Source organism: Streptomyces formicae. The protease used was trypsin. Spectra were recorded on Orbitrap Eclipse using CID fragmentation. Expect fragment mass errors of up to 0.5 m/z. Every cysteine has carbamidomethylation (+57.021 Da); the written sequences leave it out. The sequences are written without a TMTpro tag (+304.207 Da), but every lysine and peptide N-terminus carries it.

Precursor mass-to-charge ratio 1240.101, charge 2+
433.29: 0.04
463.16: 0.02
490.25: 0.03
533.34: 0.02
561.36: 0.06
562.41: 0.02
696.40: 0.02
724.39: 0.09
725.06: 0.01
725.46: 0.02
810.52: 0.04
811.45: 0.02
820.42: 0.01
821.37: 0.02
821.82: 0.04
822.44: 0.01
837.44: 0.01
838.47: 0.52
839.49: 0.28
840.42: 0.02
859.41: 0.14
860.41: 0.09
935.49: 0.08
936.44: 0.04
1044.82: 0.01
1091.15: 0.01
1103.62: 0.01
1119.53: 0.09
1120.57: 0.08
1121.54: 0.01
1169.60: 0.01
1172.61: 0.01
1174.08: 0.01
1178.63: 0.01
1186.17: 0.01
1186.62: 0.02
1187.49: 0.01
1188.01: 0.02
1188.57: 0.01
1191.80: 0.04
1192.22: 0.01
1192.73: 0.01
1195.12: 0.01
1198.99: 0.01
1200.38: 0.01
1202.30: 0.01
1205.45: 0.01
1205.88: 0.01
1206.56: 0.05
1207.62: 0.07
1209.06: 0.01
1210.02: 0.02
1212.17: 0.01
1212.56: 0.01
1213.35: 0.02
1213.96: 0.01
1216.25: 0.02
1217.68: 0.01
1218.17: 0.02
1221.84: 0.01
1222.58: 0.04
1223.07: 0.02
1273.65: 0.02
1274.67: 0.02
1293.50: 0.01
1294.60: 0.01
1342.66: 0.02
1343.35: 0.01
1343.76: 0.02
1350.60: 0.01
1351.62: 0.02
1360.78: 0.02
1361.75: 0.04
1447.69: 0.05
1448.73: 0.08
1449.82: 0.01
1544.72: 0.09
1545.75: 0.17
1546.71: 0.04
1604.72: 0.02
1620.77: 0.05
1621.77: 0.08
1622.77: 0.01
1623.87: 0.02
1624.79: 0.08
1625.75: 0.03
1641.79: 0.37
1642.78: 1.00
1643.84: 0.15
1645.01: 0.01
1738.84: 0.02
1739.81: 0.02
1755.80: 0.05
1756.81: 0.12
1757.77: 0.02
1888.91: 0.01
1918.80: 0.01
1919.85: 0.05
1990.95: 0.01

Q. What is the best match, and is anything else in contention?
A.
- QGAYNPPPGSSPYPGLECAGR (0.99)

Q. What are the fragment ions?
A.
| m/z | ion |
|---|---|
| 433.29 | b1 |
| 490.25 | b2 |
| 561.36 | b3 |
| 562.41 | b3 13C |
| 696.40 | a4 |
| 724.39 | b4 |
| 810.52 | a5 |
| 821.37 | b5-NH3 |
| 838.47 | b5 |
| 839.49 | b5 13C |
| 859.41 | y8 |
| 860.41 | y8 13C |
| 935.49 | b6 |
| 936.44 | b6 13C |
| 1119.53 | y10 |
| 1206.56 | y11 |
| 1343.76 | b11-NH3 |
| 1447.69 | y14 |
| 1544.72 | y15 |
| 1620.77 | b13 |
| 1624.79 | y16-NH3 |
| 1625.75 | y16-NH3 13C |
| 1641.79 | y16 |
| 1755.80 | y17 |
| 1756.81 | b15-H2O |

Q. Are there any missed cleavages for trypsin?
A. The peptide contains none.